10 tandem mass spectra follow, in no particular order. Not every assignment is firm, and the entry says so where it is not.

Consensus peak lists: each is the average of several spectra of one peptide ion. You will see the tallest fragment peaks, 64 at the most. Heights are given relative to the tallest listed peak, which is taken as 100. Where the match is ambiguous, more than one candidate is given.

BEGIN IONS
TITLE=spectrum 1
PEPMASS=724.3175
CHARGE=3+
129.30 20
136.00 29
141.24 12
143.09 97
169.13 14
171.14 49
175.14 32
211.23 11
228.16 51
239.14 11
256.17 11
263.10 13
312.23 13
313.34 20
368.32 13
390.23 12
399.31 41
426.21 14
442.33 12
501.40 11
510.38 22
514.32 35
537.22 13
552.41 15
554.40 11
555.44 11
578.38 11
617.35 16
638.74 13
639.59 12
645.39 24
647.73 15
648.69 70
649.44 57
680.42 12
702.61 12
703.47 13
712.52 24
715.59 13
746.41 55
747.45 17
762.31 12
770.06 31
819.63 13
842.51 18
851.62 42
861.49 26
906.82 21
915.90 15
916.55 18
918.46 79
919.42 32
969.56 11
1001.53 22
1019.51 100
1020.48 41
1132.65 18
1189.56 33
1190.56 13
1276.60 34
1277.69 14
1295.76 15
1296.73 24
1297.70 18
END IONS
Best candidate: GLGLEYDM[+15.9949]SGLTGDTMDSHR
Estimated confidence: 99%
Lower-ranked matches: none found
Modified residues: oxidation on M8
Matched peaks:
- 175.14: y1+
- 312.23: y2+
- 399.31: y3+
- 514.32: y4+
- 645.39: y5+
- 746.41: y6+
- 861.49: y7+
- 918.46: y8+
- 1019.51: y9+
- 510.38: y9++
- 1132.65: y10+
- 1189.56: y11+
- 1276.60: y12+
- 638.74: y12++
- 712.52: y13++
- 770.06: y14++
- 851.62: y15++
- 915.90: y16++
- 648.69: y17+++
- 171.14: b2+
- 228.16: b3+
- 703.47: y13-H2O++
- 842.51: y15-H2O++
- 143.09: a2+
- 313.34: a4+
- 442.33: a5+
- 747.45: y6+ M+1
- 919.42: y8+ M+1
- 1020.48: y9+ M+1
- 1190.56: y11+ M+1
- 1277.69: y12+ M+1

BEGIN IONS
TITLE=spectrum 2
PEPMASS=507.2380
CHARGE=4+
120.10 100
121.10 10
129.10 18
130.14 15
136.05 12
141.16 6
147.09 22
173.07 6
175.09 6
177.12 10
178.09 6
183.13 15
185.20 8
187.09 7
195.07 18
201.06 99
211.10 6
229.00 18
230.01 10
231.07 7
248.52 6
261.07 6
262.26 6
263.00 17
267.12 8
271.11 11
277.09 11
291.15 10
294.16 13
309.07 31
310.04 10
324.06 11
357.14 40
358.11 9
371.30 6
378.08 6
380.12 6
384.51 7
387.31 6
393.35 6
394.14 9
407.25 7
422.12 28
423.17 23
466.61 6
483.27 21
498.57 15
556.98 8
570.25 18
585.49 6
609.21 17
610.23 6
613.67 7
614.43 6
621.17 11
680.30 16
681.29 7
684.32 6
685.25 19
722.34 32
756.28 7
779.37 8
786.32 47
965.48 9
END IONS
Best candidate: GHN[+0.9840]IFDDGGFGEVHADPIK
Estimated confidence: 99%
Lower-ranked matches: none found
Modified residues: deamidation on N3
Matched peaks:
- 147.09: y1+
- 357.14: y3+
- 680.30: y6+
- 779.37: y7+
- 965.48: y9+
- 483.27: y9++
- 556.98: y10++
- 585.49: y11++
- 195.07: b2+
- 570.25: b5+
- 685.25: b6+
- 129.10: y1-H2O+
- 177.12: b2-H2O+
- 120.10: imm(F)
- 358.11: y3+ M+1
- 681.29: y6+ M+1

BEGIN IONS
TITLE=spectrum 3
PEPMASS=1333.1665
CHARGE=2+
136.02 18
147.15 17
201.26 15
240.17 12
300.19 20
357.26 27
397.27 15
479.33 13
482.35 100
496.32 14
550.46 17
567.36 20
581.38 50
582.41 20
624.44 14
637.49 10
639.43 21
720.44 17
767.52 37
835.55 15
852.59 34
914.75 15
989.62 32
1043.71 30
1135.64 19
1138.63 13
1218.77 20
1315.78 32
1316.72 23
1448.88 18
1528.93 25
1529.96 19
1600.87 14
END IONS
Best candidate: GPLENLLDHLDDPVANNAWVYATK
Estimated confidence: 90%
Lower-ranked matches: none found
Modified residues: none
Matched peaks:
- 147.15: y1+
- 482.35: y4+
- 581.38: y5+
- 767.52: y6+
- 1448.88: y13+
- 397.27: b4+
- 624.44: b6+
- 852.59: b8+
- 989.62: b9+
- 1528.93: b14+
- 914.75: b17++
- 1218.77: y11-H2O+
- 720.44: b7-NH3+
- 835.55: b8-NH3+
- 240.17: a3+
- 1315.78: b12-NH3+ or y12-H2O+
- 136.02: imm(Y)
- 582.41: y5+ M+1
- 1529.96: b14+ M+1

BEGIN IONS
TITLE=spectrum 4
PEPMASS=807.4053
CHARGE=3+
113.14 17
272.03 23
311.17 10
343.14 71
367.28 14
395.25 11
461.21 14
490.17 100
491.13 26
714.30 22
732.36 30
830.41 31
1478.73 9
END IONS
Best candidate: GVDLDALLDM[+15.9949]STDDLVQLFPAR
Estimated confidence: 60%
Lower-ranked matches: none found
Matched peaks:
- 343.14: y3+
- 490.17: y4+
- 830.41: y7+
- 272.03: b3+
- 714.30: y6-NH3+
- 367.28: b4-H2O+
- 491.13: y4+ M+1

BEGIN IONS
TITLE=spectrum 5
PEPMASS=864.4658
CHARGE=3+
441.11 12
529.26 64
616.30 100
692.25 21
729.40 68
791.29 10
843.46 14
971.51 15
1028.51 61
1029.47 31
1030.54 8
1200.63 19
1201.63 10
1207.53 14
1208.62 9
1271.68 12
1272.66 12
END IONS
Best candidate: GYFGNGIVLTNALATAGELLSAPVSR
Estimated confidence: 90%
Lower-ranked matches: none found
Modified residues: none
Matched peaks:
- 529.26: y5+
- 616.30: y6+
- 729.40: y7+
- 971.51: y9+
- 1028.51: y10+
- 1200.63: y12+
- 1271.68: y13+
- 1207.53: b12+
- 441.11: y4-NH3+
- 692.25: b7-NH3+
- 791.29: b8-NH3+
- 1029.47: y10+ M+1
- 1201.63: y12+ M+1
- 1208.62: b12+ M+1
- 1272.66: y13+ M+1

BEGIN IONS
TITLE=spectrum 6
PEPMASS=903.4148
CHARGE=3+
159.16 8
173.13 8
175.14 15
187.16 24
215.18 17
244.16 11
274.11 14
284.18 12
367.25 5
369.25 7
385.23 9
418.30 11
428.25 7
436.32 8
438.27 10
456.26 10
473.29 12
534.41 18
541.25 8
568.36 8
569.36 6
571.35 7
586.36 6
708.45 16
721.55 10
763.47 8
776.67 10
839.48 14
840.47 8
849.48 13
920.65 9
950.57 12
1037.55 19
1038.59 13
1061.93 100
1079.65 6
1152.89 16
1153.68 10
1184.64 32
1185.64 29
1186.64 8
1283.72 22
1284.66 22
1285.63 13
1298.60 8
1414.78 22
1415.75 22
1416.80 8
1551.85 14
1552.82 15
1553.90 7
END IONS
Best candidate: ITGDQ[+0.9840]APGETWHMVFSTEGEVPYR
Estimated confidence: 99%
Lower-ranked matches: none found
Modified residues: deamidation on Q5
Matched peaks:
- 175.14: y1+
- 534.41: y4+
- 849.48: y7+
- 950.57: y8+
- 1037.55: y9+
- 1184.64: y10+
- 1283.72: y11+
- 1414.78: y12+
- 1551.85: y13+
- 776.67: y13++
- 1061.93: y18++
- 215.18: b2+
- 418.30: y3-NH3+
- 369.25: b4-H2O+
- 187.16: a2+
- 244.16: a3+
- 159.16: imm(W)
- 1038.59: y9+ M+1
- 1185.64: y10+ M+1
- 1284.66: y11+ M+1
- 1415.75: y12+ M+1
- 1552.82: y13+ M+1

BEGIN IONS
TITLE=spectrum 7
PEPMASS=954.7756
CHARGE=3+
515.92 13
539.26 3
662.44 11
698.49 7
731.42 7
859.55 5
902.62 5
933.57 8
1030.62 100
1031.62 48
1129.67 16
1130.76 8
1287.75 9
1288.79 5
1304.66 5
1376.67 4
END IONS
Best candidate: KEENTENEN[+0.9840]SQAAESAVPSLASLEGEK
Estimated confidence: 25%
Lower-ranked matches: KEENTEN[+0.9840]ENSQAAESAVPSLASLEGEK (25%); KEEN[+0.9840]TENENSQAAESAVPSLASLEGEK (20%); KEENTENENSQ[+0.9840]AAESAVPSLASLEGEK (20%)
The peaks do not settle the modification site.
Matched peaks, assuming the first:
- 662.44: y6+
- 933.57: y9+
- 1030.62: y10+
- 515.92: y10++
- 1129.67: y11+
- 1287.75: y13+
- 731.42: b6+
- 1304.66: b11+
- 1031.62: y10+ M+1
- 1130.76: y11+ M+1
- 1288.79: y13+ M+1

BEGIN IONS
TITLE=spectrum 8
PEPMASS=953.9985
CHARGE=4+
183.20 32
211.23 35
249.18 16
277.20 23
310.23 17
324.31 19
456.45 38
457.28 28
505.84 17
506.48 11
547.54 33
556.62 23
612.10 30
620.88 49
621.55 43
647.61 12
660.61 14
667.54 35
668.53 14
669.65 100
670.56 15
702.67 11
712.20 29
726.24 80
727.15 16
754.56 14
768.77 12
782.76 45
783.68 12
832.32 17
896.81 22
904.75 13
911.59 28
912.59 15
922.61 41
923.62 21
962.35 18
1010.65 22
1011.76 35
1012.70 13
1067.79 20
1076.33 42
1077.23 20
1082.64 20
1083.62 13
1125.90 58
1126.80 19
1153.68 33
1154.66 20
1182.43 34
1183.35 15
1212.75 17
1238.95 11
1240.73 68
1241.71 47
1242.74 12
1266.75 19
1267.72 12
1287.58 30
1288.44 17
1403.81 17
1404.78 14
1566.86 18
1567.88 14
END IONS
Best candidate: FELIRHDVTEPLLVEVDQIYHLAC[+57.0215]PASPIFYK
Estimated confidence: 99%
Lower-ranked matches: none found
Modified residues: carbamidomethylation on C24
Matched peaks:
- 310.23: y2+
- 667.54: y5+
- 754.56: y6+
- 922.61: y8+
- 1082.64: y9+
- 1153.68: y10+
- 1266.75: y11+
- 1403.81: y12+
- 702.67: y12++
- 1566.86: y13+
- 904.75: y15++
- 962.35: y16++
- 1011.76: y17++
- 1076.33: y18++
- 1125.90: y19++
- 1182.43: y20++
- 1238.95: y21++
- 1287.58: y22++
- 277.20: b2+
- 911.59: b7+
- 456.45: b7++
- 1010.65: b8+
- 505.84: b8++
- 556.62: b9++
- 1240.73: b10+
- 620.88: b10++
- 726.24: b12++
- 782.76: b13++
- 832.32: b14++
- 896.81: b15++
- 1067.79: b18++
- 249.18: a2+
- 1212.75: a10+
- 669.65: b11++ or b17+++
- 668.53: y5+ M+1
- 912.59: b7+ M+1
- 923.62: y8+ M+1
- 1083.62: y9+ M+1
- 1154.66: y10+ M+1
- 1241.71: b10+ M+1
- 1267.72: y11+ M+1
- 1404.78: y12+ M+1
- 1567.88: y13+ M+1

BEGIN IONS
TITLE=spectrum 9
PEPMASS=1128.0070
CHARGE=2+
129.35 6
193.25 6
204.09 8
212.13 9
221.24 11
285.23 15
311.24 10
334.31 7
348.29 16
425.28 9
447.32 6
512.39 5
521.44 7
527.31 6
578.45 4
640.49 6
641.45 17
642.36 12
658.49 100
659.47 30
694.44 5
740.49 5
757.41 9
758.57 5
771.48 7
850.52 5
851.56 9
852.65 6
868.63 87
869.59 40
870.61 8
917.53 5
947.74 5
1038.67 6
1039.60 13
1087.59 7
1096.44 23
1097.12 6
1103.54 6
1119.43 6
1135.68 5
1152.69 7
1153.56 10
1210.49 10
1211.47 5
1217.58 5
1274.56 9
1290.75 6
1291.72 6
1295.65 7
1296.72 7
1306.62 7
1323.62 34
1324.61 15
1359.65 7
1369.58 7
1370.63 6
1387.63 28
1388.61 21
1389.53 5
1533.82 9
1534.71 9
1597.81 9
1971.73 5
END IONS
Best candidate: HM[+15.9949]IEDDC[+57.0215]ADNGIPLPNVNSK
Estimated confidence: 99%
Lower-ranked matches: none found
Modified residues: oxidation on M2 and carbamidomethylation on C7
Matched peaks:
- 348.29: y3+
- 447.32: y4+
- 658.49: y6+
- 771.48: y7+
- 868.63: y8+
- 1038.67: y10+
- 1152.69: y11+
- 285.23: b2+
- 527.31: b4+
- 642.36: b5+
- 757.41: b6+
- 917.53: b7+
- 1103.54: b9+
- 1217.58: b10+
- 1274.56: b11+
- 1387.63: b12+
- 694.44: b12++
- 1597.81: b14+
- 129.35: y1-H2O+
- 640.49: y6-H2O+
- 641.45: y6-NH3+
- 850.52: y8-H2O+
- 851.56: y8-NH3+
- 1135.68: y11-NH3+
- 1369.58: b12-H2O+
- 1359.65: a12+
- 659.47: y6+ M+1
- 758.57: b6+ M+1
- 852.65: y8-NH3+ M+1
- 869.59: y8+ M+1
- 1388.61: b12+ M+1

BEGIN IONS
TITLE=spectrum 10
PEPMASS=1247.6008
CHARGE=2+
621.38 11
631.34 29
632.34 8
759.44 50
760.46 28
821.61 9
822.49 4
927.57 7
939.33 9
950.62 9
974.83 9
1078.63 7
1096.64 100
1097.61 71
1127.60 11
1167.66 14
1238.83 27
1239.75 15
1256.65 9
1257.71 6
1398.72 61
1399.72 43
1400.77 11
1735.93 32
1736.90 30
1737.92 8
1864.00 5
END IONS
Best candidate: KEEEDKPAAEEAAPPAAAAAAAEEK
Estimated confidence: 90%
Lower-ranked matches: none found
Modified residues: none
Matched peaks:
- 760.46: y8+
- 1096.64: y12+
- 1167.66: y13+
- 1735.93: y19+
- 1864.00: y20+
- 631.34: b5+
- 759.44: b6+
- 927.57: b8+
- 1127.60: b10+
- 1256.65: b11+
- 1398.72: b13+
- 939.33: b19++
- 974.83: b20++
- 1078.63: y12-H2O+
- 632.34: b5+ M+1
- 1097.61: y12+ M+1
- 1257.71: b11+ M+1
- 1399.72: b13+ M+1
- 1736.90: y19+ M+1

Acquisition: Species: Zea mays. Note that fragmentation was by HCD. The fragment scans are low resolution (about ±0.5 m/z).